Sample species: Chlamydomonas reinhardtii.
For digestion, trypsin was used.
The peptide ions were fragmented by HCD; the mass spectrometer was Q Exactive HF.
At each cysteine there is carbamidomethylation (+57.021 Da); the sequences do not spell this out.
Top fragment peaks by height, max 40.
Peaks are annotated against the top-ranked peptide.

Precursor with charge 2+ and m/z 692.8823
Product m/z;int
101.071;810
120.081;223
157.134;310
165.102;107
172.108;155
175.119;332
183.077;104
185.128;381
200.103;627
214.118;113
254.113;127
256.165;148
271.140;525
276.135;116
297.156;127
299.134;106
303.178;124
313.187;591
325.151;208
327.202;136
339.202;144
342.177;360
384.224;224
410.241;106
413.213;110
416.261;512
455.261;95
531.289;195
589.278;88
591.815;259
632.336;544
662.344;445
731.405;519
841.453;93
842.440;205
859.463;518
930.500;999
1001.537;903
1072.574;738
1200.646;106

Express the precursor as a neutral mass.
Result 1383.750 Da; calc: (m/z − 1.00728) × 2.

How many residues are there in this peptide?
It contains 13 residues.

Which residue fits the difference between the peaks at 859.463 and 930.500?
The difference is 71.037, which corresponds to alanine (A), residue mass 71.037.

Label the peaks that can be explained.
ion	m/z
immonium Q	101.07
a2	157.13
internal-AQ-CO	172.11
y1	175.12
b2	185.13
internal-AQ	200.10
internal-AAA	214.12
internal-AQA	271.14
y2	303.18
b3	313.19
internal-AQAA	342.18
b4	384.22
y3	416.26
b5	455.26
y4	531.29
y11-H2O++	591.82
y5	632.34
y6	731.41
y7-H2O	841.45
y7-NH3	842.44
y7	859.46
y8	930.50
y9	1001.54
y10	1072.57

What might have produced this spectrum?
1) IAQAAAQVTDLQR [0.99]

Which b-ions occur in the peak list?
b2, b3, b4 and b5.

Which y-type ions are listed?
y1, y2, y3, y4, y5, y6, y7, y8, y9 and y10.

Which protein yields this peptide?
Dynein beta chain, flagellar outer arm (ODA4, Q39565), residues 3130 to 3142 (other genes whose proteins hold it: 1).

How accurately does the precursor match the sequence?
The calculated m/z equals 692.8808; accordingly, the error equals +2.2 ppm.